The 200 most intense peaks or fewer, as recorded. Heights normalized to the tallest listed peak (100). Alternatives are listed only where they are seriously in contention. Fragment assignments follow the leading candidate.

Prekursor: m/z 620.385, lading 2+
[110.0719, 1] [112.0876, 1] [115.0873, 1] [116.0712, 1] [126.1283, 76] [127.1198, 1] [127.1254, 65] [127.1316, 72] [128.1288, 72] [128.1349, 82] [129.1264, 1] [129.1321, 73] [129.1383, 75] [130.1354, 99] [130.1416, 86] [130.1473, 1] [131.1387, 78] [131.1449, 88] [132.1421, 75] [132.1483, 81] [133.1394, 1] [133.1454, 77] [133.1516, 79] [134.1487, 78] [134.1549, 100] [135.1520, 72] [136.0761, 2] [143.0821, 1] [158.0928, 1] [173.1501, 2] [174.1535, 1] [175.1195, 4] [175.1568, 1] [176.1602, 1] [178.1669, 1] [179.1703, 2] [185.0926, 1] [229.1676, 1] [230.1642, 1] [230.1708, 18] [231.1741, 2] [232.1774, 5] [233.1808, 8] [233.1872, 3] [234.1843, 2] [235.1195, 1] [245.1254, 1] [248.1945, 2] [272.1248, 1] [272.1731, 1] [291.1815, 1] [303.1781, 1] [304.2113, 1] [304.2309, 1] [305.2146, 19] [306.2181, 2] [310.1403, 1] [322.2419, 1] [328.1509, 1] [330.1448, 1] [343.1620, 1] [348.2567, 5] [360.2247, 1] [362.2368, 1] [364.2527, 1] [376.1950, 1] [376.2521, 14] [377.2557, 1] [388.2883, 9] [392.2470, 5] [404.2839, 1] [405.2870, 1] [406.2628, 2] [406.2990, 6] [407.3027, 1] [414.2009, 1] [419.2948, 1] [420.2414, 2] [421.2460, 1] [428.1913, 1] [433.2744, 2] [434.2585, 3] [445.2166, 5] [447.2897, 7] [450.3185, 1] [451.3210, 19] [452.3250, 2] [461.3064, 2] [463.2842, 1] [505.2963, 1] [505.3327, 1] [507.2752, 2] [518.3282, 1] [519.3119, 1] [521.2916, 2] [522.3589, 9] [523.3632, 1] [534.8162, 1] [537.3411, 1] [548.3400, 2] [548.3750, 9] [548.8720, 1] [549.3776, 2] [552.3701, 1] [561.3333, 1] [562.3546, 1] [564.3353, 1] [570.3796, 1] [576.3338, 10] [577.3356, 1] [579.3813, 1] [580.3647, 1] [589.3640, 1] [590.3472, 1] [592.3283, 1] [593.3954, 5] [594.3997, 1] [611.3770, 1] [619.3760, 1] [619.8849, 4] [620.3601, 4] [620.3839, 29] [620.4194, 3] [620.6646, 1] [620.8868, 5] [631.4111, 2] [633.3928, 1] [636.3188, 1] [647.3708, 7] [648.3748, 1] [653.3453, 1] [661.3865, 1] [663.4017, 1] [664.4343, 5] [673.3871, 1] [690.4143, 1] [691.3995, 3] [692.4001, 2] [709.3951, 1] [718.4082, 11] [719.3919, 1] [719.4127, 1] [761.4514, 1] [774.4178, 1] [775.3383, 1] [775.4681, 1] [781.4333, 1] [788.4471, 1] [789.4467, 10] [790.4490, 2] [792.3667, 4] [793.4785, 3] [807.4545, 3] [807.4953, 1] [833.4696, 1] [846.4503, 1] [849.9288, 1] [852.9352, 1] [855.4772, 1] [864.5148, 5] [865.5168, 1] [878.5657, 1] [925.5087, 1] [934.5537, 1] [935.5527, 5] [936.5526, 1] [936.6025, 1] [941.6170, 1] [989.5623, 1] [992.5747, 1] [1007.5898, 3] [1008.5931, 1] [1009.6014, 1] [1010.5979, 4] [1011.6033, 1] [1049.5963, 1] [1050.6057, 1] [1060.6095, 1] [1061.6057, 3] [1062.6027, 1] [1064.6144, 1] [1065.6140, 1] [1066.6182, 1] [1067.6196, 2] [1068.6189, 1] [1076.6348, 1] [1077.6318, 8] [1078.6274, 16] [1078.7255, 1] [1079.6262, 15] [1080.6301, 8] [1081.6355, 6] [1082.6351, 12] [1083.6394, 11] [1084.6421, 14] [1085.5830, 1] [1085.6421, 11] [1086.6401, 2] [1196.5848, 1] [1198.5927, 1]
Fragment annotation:
451.3210 → y1 +K(tmtpro)
522.3589 → y2 +A
593.3954 → y3 +A
664.4343 → y4 +A
793.4785 → y5 +E
864.5148 → y6 +A
376.2521 → b1 +(tmtpro)-A
447.2897 → b2 +A
576.3338 → b3 +E
647.3708 → b4 +A
718.4082 → b5 +A
789.4467 → b6 +A
505.3327 → y2-NH3
775.4681 → y5-H2O
348.2567 → a1
419.2948 → a2
548.3400 → a3
619.3760 → a4
690.4143 → a5
761.4514 → a6
611.3770 → parent-H2O²⁺
620.3839 → parent²⁺
272.1248 → AEA internal
343.1620 → AEAA internal
305.2146 → whole tag
126.1283 → tag reporter
127.1198 → tag reporter
127.1254 → tag reporter
127.1316 → tag reporter
128.1288 → tag reporter
128.1349 → tag reporter
129.1264 → tag reporter
129.1321 → tag reporter
129.1383 → tag reporter
130.1354 → tag reporter
130.1416 → tag reporter
130.1473 → tag reporter
131.1387 → tag reporter
131.1449 → tag reporter
132.1421 → tag reporter
132.1483 → tag reporter
133.1394 → tag reporter
133.1454 → tag reporter
133.1516 → tag reporter
134.1487 → tag reporter
134.1549 → tag reporter
135.1520 → tag reporter
306.2181 → whole tag isotope
377.2557 → b1 isotope
452.3250 → y1 isotope
523.3632 → y2 isotope
577.3356 → b3 isotope
594.3997 → y3 isotope
620.8868 → parent²⁺ isotope
648.3748 → b4 isotope
719.4127 → b5 isotope
790.4490 → b6 isotope
865.5168 → y6 isotope
Match: (tmtpro)-AAEAAAK(tmtpro)
How sure: 99%
Bond coverage: 6 of 6
Source protein: Cyclin-dependent kinase 13 (Cdk13, Q69ZA1)
Location: 480-486

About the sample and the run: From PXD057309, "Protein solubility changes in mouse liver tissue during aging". Source species: Mus musculus. The sample: run type: fraction series; material: liver; fraction: 31. Proteolysis was carried out with trypsin. Acquisition details: instrument Orbitrap Exploris 480, fragmentation HCD.